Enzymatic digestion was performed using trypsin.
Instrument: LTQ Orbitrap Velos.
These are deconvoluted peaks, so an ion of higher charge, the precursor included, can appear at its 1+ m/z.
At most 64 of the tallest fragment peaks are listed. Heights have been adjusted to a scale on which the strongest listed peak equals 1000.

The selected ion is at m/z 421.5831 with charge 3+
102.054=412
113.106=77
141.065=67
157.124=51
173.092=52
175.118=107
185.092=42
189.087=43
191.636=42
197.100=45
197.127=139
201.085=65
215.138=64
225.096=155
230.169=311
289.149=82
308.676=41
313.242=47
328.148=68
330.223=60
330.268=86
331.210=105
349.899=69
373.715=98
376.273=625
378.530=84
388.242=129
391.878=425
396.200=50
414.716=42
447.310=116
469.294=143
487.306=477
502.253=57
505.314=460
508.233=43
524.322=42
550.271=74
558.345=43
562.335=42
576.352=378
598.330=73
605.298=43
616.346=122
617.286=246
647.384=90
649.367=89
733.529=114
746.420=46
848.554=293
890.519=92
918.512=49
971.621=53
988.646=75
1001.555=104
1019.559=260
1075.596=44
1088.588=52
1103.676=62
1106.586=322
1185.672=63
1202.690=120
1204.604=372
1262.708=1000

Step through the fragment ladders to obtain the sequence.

At charge 3+, a precursor m/z of 421.5831 gives a neutral mass of 1261.727 Da.

y ladder, read from the C-terminal end, beginning with water plus a proton (19.018):
y1 376.273: +357.255 = K(+229.16)
y2 505.314: +129.041 = E
y3 576.352: +71.038 = A
y4 647.384: +71.032 = A
From the last y ion to the intact peptide (MH+): 615.35 = residues not identified by this step

Starting from a proton (1.007), the b series reads from the N-terminus:
b2 487.306: +486.299 = a gap consistent with E + K(+229.16)
b3 616.346: +129.040 = E

Result: [486.299 Da]EAAEK(+229.16), incomplete where a mass is shown.

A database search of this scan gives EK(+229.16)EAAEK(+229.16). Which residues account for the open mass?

The gap of 486.299 is EK(+229.16), calculated 486.300.
Whole peptide: calculated 1261.728 Da, measured 1261.727.

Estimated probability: 98%
Ions assigned: 376.273 is y1, 487.306 is b2, 505.314 is y2, 102.054 is a1, 576.352 is y3, 230.169 is cleaved tag, 469.294 is b2-H2O, 616.346 is b3, 647.384 is y4, 598.330 is b3-H2O, 558.345 is y3-H2O, 308.676 is b3++